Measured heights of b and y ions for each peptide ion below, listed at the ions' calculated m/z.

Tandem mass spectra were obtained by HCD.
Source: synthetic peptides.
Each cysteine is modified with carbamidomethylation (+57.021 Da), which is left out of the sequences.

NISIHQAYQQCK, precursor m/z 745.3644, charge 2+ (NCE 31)
147.1128|220 y1, 228.1343|999 b2, 307.1435|549 y2, 315.1663|250 b3, 531.7429|509 y8^2+, 565.3093|250 b5,
631.8010|440 y10^2+, 726.3239|280 y5, 797.3610|400 y6, 925.4196|450 y7, 927.4683|280 b8, 1062.4785|879 y8,
1262.5946|490 y10

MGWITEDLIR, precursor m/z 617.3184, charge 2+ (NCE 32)
175.1190|100 y1, 189.0692|50 b2, 288.2030|30 y2, 375.1485|370 b3, 401.2871|110 y3, 488.2326|30 b4,
516.3140|100 y4, 645.3566|170 y5, 746.4043|999 y6, 859.4883|619 y7, 1045.5676|80 y8, 1102.5891|240 y9

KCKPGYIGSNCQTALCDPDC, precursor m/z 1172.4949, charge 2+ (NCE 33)
179.0485|170 y1, 289.1329|190 b2, 294.0754|250 y2, 391.1282|999 y3, 417.2278|60 b3, 506.1552|220 y4,
666.1858|70 y5, 734.3654|90 b6, 783.3636|60 b14^2+, 839.9056|40 b15^2+, 847.4495|120 b7, 977.4344|130 b17^2+,
1105.5459|50 b10, 1265.5765|60 b11, 1393.6351|50 b12, 1494.6827|60 b13, 1565.7198|60 b14, 1678.8040|60 b15,
1953.8616|50 b17

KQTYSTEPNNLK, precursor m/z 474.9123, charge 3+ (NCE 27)
147.1128|20 y1, 257.1608|20 b2, 260.1969|20 y2, 293.1714|300 y5^2+, 358.2085|70 b3, 374.2398|40 y3,
488.2827|80 y4, 521.2719|100 b4, 585.3355|999 y5, 608.3038|70 b5, 709.3515|120 b6, 714.3781|60 y6,
815.4258|30 y7, 838.3941|40 b7

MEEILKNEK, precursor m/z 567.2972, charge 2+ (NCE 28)
147.1128|150 y1, 261.0904|779 b2, 276.1554|40 y2, 390.1329|579 b3, 390.1983|260 y3, 437.2556|260 y7^2+,
501.7769|360 y8^2+, 503.2170|210 b4, 518.2933|330 y4, 616.3011|40 b5, 631.3774|719 y5, 744.4614|490 y6,
858.4390|60 b7, 873.5040|999 y7, 987.4816|140 b8, 1002.5466|420 y8

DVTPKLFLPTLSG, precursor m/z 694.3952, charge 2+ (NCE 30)
163.0713|559 y2, 215.1026|549 b2, 276.1554|250 y3, 316.1503|350 b3, 377.2031|30 y4, 401.2289|50 b7^2+,
457.7709|80 b8^2+, 474.2558|679 y5, 506.2973|80 b9^2+, 536.8237|30 y10^2+, 556.8212|80 b10^2+, 587.3399|150 y6,
613.3632|20 b11^2+, 654.3821|130 b6, 656.8792|30 b12^2+, 801.4505|310 b7, 914.5346|999 b8, 975.5873|20 y9,
1072.6401|160 y10, 1112.6350|350 b10, 1173.6877|60 y11, 1225.7191|30 b11

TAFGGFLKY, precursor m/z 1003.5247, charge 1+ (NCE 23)
310.1761|170 y2, 320.1605|20 b3, 377.1819|20 b4, 423.2602|220 y3, 434.2034|110 b5, 570.3286|80 y4,
581.2719|609 b6, 627.3501|110 y5, 684.3715|270 y6, 694.3559|999 b7, 822.4509|869 b8, 831.4399|440 y7,
902.4771|30 y8